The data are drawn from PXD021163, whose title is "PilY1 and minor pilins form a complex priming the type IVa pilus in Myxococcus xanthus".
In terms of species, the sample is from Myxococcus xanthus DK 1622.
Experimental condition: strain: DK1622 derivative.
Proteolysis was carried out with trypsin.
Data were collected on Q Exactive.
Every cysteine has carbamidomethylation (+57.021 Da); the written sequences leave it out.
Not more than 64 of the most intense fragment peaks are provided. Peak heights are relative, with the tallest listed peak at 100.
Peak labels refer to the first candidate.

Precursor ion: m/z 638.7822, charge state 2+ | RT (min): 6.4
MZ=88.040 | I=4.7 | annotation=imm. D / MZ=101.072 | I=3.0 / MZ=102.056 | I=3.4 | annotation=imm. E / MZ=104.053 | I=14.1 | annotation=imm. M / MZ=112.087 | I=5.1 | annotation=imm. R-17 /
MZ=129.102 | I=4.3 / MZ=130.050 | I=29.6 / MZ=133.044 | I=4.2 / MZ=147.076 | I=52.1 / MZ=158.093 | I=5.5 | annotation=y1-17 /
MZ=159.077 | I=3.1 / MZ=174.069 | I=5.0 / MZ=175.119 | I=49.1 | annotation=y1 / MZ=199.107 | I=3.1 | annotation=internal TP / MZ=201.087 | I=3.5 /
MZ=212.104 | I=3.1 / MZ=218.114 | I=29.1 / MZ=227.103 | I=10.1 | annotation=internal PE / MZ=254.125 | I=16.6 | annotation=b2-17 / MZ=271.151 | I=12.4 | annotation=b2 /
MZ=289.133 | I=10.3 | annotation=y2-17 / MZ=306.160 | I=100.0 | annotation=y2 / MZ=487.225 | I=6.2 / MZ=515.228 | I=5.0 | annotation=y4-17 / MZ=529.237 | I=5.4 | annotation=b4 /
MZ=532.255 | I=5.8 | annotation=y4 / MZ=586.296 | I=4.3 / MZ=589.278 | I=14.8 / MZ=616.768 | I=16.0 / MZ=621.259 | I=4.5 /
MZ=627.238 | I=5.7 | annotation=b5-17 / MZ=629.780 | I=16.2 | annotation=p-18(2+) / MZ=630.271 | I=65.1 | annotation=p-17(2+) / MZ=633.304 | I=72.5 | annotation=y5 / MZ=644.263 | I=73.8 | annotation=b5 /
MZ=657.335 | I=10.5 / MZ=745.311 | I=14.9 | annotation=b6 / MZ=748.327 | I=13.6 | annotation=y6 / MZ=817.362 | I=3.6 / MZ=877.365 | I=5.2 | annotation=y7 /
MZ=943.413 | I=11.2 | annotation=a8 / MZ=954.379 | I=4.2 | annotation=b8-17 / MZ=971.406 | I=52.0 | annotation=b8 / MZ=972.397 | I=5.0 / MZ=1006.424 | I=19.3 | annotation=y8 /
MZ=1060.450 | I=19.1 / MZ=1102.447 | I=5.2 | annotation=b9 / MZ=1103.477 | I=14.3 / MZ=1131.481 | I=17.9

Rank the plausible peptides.
NREEDTPEMR
Assignment confidence: 99%